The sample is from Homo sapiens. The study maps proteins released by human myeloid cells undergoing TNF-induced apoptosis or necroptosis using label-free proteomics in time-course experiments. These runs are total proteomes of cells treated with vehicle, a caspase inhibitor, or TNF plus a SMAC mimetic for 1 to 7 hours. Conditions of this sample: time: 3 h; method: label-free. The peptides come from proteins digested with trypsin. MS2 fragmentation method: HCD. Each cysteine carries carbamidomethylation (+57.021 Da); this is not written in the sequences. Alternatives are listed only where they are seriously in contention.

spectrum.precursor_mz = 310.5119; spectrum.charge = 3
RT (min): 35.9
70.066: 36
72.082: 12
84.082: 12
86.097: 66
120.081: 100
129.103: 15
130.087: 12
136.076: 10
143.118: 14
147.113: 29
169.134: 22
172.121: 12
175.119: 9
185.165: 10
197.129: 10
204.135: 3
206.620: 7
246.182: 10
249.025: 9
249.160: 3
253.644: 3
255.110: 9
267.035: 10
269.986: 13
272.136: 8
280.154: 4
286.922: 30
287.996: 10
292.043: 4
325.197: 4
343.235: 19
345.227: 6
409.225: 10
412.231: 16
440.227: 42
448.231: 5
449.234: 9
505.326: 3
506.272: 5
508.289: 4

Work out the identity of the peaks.
147.11  y1
246.18  y2
343.24  y3
172.12  y3²⁺
272.14  b2
440.23  b4
129.10  y1-H2O
130.09  y1-NH3
255.11  b2-NH3
412.23  a4
169.13  int(PV-CO)
197.13  int(PV)
325.20  int(RPA)
70.07  imm P
72.08  imm V
84.08  imm K-NH3
120.08  imm F

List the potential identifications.
DRPAFPVK (prob. 99%)

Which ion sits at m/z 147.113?
The ion observed at m/z 147.113 is y1. It represents the last residue (K), charge 1+.

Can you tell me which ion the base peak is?
m/z 120.081 represents imm F, namely the immonium ion of phenylalanine.